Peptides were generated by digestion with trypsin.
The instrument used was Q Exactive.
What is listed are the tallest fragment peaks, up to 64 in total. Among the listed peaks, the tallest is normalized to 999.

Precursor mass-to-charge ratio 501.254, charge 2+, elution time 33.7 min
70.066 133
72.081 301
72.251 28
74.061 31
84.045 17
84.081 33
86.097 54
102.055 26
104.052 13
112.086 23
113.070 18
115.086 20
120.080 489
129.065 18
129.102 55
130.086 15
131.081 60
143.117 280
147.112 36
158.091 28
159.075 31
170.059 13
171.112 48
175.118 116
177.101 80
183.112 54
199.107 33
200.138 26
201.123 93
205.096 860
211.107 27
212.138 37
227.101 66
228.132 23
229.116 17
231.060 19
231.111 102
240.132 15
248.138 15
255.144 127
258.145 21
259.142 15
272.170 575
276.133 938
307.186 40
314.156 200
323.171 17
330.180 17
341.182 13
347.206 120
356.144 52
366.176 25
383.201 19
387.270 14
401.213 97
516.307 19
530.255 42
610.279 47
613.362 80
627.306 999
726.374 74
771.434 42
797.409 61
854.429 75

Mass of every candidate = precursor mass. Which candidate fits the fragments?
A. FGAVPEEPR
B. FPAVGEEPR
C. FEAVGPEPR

It's A: FGAVPEEPR.

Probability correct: 99%
Ions assigned: y1 +R 175.118; y2 +P 272.170; y3 +E 401.213; y4 +E 530.255; y5 +P 627.306; y5++ 314.156; y6 +V 726.374; y7 +A 797.409; y8 +G 854.429; b2 +FG 205.096; b3 +A 276.133; y1-NH3 158.091; y2-NH3 255.144; y3-H2O 383.201; y5-NH3 610.279; a2 177.101; a3 248.138; int(GA) 129.065; int(AV-CO) 143.117; int(AV) 171.112; int(PE-CO) 199.107; int(PE) 227.101; int(GAV) 228.132; int(PEE) 356.144; immonium P 70.066; immonium V 72.081; immonium E-H2O 84.045; immonium E 102.055; immonium R-NH3 112.086; immonium F 120.080
Probably co-isolated: EVGTPEVLR, charge 2, m/z 500.28; its peaks: b2 229.116; y3 387.270; y4 516.307; y5 613.362; y7 771.434